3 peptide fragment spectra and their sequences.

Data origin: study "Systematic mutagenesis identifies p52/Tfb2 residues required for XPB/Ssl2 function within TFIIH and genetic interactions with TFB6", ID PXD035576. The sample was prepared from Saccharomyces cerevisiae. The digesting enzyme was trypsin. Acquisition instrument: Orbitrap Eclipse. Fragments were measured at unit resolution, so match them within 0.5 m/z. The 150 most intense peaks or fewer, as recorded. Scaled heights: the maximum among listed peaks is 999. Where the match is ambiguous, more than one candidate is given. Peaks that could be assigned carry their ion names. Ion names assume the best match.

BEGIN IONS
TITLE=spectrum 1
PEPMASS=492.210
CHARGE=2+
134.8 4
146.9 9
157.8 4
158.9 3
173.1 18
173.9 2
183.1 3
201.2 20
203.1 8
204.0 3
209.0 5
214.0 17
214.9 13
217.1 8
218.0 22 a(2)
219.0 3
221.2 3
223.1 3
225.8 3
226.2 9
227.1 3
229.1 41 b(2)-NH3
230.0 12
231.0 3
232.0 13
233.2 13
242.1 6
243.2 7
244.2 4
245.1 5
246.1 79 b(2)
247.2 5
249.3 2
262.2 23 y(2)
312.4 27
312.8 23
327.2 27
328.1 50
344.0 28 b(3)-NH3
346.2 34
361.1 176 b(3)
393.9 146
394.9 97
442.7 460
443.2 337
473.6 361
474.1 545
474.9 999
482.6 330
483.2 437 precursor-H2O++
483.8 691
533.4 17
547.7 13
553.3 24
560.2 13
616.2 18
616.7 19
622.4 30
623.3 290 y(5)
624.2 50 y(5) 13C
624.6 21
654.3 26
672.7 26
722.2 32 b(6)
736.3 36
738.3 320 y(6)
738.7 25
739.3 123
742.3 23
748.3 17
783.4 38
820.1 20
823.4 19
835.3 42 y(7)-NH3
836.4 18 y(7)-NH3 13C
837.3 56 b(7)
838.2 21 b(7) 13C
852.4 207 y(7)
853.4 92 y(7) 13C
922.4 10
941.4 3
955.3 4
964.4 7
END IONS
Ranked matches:
- MNDPTYDK (confidence 99%)
Calculated mass: 982.4066 Da; Bond coverage: 5 of 7; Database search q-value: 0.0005; Organism: Saccharomyces cerevisiae

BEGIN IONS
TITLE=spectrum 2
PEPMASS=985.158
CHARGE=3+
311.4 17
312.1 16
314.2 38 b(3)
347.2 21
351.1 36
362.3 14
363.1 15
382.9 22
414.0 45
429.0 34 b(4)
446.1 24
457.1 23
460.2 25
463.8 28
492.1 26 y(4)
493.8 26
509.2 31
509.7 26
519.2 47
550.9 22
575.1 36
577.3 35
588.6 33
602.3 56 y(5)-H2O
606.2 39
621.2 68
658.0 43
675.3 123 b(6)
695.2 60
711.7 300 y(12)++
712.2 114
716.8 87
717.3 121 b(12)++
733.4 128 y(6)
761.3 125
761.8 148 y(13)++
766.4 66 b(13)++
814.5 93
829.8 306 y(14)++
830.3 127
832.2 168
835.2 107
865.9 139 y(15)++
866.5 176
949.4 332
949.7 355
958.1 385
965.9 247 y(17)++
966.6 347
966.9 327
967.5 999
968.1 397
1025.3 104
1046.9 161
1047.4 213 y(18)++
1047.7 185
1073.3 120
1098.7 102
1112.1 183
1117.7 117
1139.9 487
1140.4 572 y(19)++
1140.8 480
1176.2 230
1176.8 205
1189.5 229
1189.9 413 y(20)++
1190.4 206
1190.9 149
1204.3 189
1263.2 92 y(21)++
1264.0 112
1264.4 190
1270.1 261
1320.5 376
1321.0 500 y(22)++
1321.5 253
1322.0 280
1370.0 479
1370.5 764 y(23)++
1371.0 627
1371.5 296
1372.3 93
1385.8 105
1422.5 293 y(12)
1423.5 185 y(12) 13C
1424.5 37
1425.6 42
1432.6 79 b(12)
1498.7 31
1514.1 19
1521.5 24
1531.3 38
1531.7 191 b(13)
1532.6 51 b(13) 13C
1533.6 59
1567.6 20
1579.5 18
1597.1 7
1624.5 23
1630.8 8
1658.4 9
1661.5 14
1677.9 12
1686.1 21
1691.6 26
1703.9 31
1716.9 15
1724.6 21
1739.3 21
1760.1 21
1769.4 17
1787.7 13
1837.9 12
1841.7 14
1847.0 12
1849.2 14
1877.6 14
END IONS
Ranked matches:
- TLVDFVWYSIAHVPNSDYLLQSEEK (confidence 99%)
Calculated mass: 2952.4545 Da; Bond coverage: 13 of 24; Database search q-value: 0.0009; Organism: Saccharomyces cerevisiae

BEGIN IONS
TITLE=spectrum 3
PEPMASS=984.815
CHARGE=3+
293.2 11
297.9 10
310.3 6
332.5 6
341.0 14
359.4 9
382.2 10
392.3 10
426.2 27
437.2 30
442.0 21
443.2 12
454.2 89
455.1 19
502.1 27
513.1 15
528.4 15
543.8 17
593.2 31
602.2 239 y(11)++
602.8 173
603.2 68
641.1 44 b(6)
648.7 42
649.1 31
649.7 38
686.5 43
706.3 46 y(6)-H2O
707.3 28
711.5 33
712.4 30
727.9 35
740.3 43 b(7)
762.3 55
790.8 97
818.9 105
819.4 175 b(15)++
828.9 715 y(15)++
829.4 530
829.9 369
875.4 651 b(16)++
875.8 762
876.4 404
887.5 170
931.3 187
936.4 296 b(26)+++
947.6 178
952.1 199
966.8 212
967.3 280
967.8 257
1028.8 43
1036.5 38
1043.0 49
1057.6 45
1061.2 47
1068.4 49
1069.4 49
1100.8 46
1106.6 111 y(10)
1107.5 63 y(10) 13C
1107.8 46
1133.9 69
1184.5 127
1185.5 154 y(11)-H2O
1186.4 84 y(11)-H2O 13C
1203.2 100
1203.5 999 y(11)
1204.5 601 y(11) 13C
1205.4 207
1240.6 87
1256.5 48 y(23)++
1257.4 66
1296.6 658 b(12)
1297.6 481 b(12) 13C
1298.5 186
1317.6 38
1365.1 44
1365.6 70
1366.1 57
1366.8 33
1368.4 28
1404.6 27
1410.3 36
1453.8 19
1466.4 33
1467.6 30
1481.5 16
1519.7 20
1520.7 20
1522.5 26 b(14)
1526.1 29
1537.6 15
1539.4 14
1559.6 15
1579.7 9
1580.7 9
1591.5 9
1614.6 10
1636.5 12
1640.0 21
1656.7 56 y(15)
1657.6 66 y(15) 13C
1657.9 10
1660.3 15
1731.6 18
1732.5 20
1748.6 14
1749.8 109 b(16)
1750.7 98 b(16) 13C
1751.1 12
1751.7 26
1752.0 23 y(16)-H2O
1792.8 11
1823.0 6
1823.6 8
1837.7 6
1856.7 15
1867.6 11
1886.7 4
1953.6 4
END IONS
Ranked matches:
- SHCIAEVEKDAIPENLPPLTADFAEDK (confidence 90%)
Organism: Bos taurus